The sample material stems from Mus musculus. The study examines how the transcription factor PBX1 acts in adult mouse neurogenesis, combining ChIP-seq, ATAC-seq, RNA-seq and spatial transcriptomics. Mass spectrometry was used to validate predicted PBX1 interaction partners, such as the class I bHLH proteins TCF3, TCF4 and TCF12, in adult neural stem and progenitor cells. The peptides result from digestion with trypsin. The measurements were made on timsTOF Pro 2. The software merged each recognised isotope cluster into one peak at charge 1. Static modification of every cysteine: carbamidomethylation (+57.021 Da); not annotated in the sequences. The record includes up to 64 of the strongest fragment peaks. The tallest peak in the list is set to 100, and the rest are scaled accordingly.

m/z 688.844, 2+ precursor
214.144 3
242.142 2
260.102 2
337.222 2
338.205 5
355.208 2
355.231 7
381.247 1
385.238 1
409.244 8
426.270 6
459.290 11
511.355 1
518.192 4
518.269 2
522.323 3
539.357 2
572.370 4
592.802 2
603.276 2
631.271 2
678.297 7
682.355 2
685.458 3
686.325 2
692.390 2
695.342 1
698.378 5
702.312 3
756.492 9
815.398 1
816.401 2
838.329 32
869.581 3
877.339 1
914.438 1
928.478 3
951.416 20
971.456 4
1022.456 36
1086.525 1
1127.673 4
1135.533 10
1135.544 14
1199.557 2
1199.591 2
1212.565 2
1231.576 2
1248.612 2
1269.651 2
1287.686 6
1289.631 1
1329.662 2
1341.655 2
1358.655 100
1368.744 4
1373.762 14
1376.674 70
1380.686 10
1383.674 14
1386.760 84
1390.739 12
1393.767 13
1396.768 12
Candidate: QLIALCCYHAK
Probability correct: 0.99
Modified residues: only the fixed ones
Calculated mass: 1375.6741 Da
Matched intensity: 37%
Cleavages seen: 8 of 10
Stretches of unproven order: H9-K11
Peak identities:
337.22 b3-H2O
338.21 b3-NH3
355.21 y3
355.23 b3
409.24 b4-NH3
426.27 b4
518.27 y4
522.32 b5-NH3
539.36 b5
678.30 y5
682.36 b6-NH3
838.33 y6
951.42 y7
1022.46 y8
1135.54 y9
1212.57 b10-H2O
1231.58 y10-NH3
1248.61 y10
1376.67 parent